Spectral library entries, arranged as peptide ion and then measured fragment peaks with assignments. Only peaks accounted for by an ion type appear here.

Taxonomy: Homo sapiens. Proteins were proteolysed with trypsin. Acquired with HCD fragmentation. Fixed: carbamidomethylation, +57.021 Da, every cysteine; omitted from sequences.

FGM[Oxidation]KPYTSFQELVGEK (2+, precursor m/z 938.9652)
#1 mz=101.071 int=3 = immonium Q
#2 mz=120.081 int=25 = immonium F
#3 mz=129.102 int=100 = y1-H2O
#4 mz=130.086 int=13 = y1-NH3
#5 mz=136.075 int=4 = immonium Y
#6 mz=147.113 int=20 = y1
#7 mz=177.102 int=5 = a2
#8 mz=205.064 int=10 = int GM[Oxidation]
#9 mz=205.097 int=23 = b2
#10 mz=233.128 int=10 = int PY-CO
#11 mz=258.108 int=7 = int QE
#12 mz=258.145 int=8 = y2-H2O
#13 mz=261.124 int=7 = int PY
#14 mz=276.137 int=22 = int M[Oxidation]K
#15 mz=276.155 int=5 = y2
#16 mz=288.134 int=12 = b3-CH4SO
#17 mz=333.176 int=35 = y3
#18 mz=334.122 int=3 = b3-H2O
#19 mz=344.160 int=5 = int PYT-H2O
#20 mz=352.132 int=26 = b3
#21 mz=353.182 int=3 = int QEL-H2O
#22 mz=362.171 int=9 = int PYT
#23 mz=371.192 int=6 = int QEL
#24 mz=405.176 int=5 = int FQE
#25 mz=416.229 int=20 = b4-CH4SO
#26 mz=432.245 int=24 = y4
#27 mz=464.212 int=3 = int TSFQ
#28 mz=492.210 int=4 = int SFQE
#29 mz=545.331 int=9 = y5
#30 mz=596.272 int=6 = int PYTSF
#31 mz=674.372 int=10 = y6
#32 mz=724.328 int=7 = int PYTSFQ
#33 mz=785.406 int=5 = y7-NH3
#34 mz=802.429 int=5 = y7
#35 mz=949.498 int=8 = y8
#36 mz=1036.531 int=12 = y9
#37 mz=1137.581 int=11 = y10
#38 mz=1300.635 int=6 = y11
#39 mz=1397.693 int=26 = y12
Confidence in the match: 99%

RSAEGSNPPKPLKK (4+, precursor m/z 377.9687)
#1 mz=112.087 int=8 = immonium R-NH3
#2 mz=129.103 int=62 = y1-H2O
#3 mz=130.087 int=16 = y1-NH3
#4 mz=145.061 int=2 = int GS
#5 mz=147.113 int=22 = y1
#6 mz=184.072 int=4 = int SN-H2O
#7 mz=202.083 int=6 = int SN
#8 mz=216.146 int=9 = a2
#9 mz=226.130 int=12 = b2-H2O
#10 mz=226.155 int=10 = int PK
#11 mz=241.094 int=5 = int GSN-H2O
#12 mz=244.141 int=38 = b2
#13 mz=257.198 int=4 = y2-H2O
#14 mz=259.104 int=2 = int GSN
#15 mz=275.207 int=8 = y2
#16 mz=287.183 int=52 = a3
#17 mz=297.166 int=4 = b3-H2O
#18 mz=315.177 int=100 = b3
#19 mz=323.208 int=11 = int PPK
#20 mz=339.241 int=11 = int KPL
#21 mz=416.223 int=8 = a4
#22 mz=444.220 int=19 = b4
#23 mz=467.334 int=4 = y4-H2O
#24 mz=485.347 int=26 = y4
#25 mz=501.242 int=14 = b5
#26 mz=533.344 int=6 = int PPKPL
#27 mz=564.390 int=2 = int PKPLK
#28 mz=570.264 int=12 = b6-H2O
#29 mz=588.274 int=7 = b6
#30 mz=613.440 int=4 = y5
#31 mz=661.440 int=11 = int PPKPLK
#32 mz=684.307 int=2 = b7-H2O
#33 mz=702.314 int=2 = b7
#34 mz=710.495 int=20 = y6
#35 mz=807.545 int=23 = y7
Confidence in the match: 99%

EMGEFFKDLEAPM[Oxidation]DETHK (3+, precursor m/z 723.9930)
#1 mz=120.082 int=7 = immonium F
#2 mz=129.103 int=13 = y1-H2O
#3 mz=147.114 int=11 = y1
#4 mz=187.073 int=25 = int GE
#5 mz=233.097 int=36 = a2
#6 mz=243.082 int=8 = b2-H2O
#7 mz=261.092 int=13 = b2
#8 mz=284.175 int=7 = y2
#9 mz=334.143 int=13 = int GEF
#10 mz=360.124 int=5 = int PM[Oxidation]D
#11 mz=385.220 int=7 = y3
#12 mz=405.196 int=18 = y7-CH4SO²⁺
#13 mz=428.189 int=20 = y7-H2O²⁺
#14 mz=429.146 int=19 = b4-H2O
#15 mz=429.198 int=4 = int DLEA
#16 mz=437.196 int=100 = y7²⁺
#17 mz=472.714 int=18 = y8²⁺
#18 mz=514.265 int=12 = y4
#19 mz=538.267 int=4 = int FFKD
#20 mz=576.216 int=16 = b5-H2O
#21 mz=629.292 int=15 = y5
#22 mz=683.336 int=4 = y12-CH4SO²⁺
#23 mz=715.349 int=6 = y12²⁺
#24 mz=715.846 int=6 = y12²⁺+i
#25 mz=717.992 int=4 = precursor-H2O³⁺
#26 mz=776.334 int=15 = y6
#27 mz=809.386 int=37 = y7-CH4SO
#28 mz=855.366 int=7 = y7-H2O
#29 mz=862.415 int=7 = y14²⁺
#30 mz=862.918 int=12 = y14²⁺+i
#31 mz=873.383 int=88 = y7
#32 mz=923.440 int=6 = y16-CH4SO²⁺
#33 mz=944.422 int=19 = y8
#34 mz=955.437 int=23 = y16²⁺
#35 mz=966.414 int=34 = b8-H2O
#36 mz=1073.479 int=6 = y9
#37 mz=1079.492 int=13 = b9-H2O
#38 mz=1208.544 int=14 = b10-H2O
#39 mz=1226.557 int=5 = b10
#40 mz=1297.586 int=6 = b11
Confidence in the match: 99%